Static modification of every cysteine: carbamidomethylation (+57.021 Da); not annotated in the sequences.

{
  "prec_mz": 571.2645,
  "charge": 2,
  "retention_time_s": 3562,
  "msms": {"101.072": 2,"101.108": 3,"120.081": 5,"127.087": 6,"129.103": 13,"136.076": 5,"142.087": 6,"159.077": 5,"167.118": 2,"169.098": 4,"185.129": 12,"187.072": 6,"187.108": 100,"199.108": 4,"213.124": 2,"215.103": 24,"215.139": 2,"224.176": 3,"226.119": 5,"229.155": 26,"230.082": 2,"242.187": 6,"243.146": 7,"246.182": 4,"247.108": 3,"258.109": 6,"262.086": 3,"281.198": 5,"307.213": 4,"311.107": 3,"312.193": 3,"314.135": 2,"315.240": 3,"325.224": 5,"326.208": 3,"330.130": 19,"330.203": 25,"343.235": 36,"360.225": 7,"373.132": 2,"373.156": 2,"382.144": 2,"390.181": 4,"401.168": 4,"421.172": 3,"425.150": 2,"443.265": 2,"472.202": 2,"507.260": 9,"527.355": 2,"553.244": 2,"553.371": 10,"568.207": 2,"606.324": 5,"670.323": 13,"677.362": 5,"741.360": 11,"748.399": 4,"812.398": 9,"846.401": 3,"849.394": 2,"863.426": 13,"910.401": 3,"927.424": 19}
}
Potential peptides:
* DVDAAYM(+15.99)NKV | 99%
PTMs: oxidation on M7 | Precursor error: +2.0 ppm | Intensity explained: 64% | Bonds covered: 7 of 9
Ion assignments: immonium K at 101.108, immonium Y at 136.076, internal DA-CO at 159.077, internal DA at 187.072, a(2) at 187.108, b(2) at 215.103, y(2)-NH3 at 229.155, internal NK at 243.146, y(2) at 246.182, internal DAA at 258.109, internal M(+15.99)N at 262.086, internal YM(+15.99) at 311.107, b(3) at 330.130, y(3) at 360.225, internal AYM(+15.99) at 382.144, internal M(+15.99)NK at 390.181, b(4) at 401.168, internal DAAY at 421.172, internal YM(+15.99)N at 425.150, y(4)-CH4SO at 443.265, b(5) at 472.202, y(4) at 507.260, internal YM(+15.99)NK at 553.244, y(5)-CH4SO at 606.324, y(5) at 670.323, y(6)-CH4SO at 677.362, y(6) at 741.360, y(7)-CH4SO at 748.399, y(7) at 812.398, y(8)-CH4SO at 863.426, y(8)-NH3 at 910.401, y(8) at 927.424

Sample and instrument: This one is from Homo sapiens. Sample details: material: stimulated saliva; extract: LysC and trypsin digest; method: nano-LC C18 reversed phase, Q Exactive HF, top12 DDA HCD. For these spectra the fragmentation method was HCD.